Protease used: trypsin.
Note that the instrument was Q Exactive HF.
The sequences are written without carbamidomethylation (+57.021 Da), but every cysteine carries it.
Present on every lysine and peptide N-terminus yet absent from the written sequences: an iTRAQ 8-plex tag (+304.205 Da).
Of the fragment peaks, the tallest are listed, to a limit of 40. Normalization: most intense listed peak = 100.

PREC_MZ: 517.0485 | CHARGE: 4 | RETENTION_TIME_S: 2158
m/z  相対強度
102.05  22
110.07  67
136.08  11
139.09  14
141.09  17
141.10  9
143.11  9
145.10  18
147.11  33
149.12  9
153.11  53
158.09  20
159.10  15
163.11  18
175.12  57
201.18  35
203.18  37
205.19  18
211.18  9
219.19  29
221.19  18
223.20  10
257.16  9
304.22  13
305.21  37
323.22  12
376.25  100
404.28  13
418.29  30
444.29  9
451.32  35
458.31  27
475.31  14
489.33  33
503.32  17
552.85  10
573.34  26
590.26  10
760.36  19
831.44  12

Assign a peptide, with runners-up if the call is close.
1) AIAGNDDVKDAIVR: 99%

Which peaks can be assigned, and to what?
| m/z | ion |
|---|---|
| 158.09 | y1-17 |
| 175.12 | y1 |
| 257.16 | y2-17 |
| 376.25 | b1 |
| 458.31 | y4 |
| 489.33 | b2 |
| 503.32 | y6^2 |
| 552.85 | y7^2 |
| 573.34 | y5 |
| 831.44 | b11-17^2 |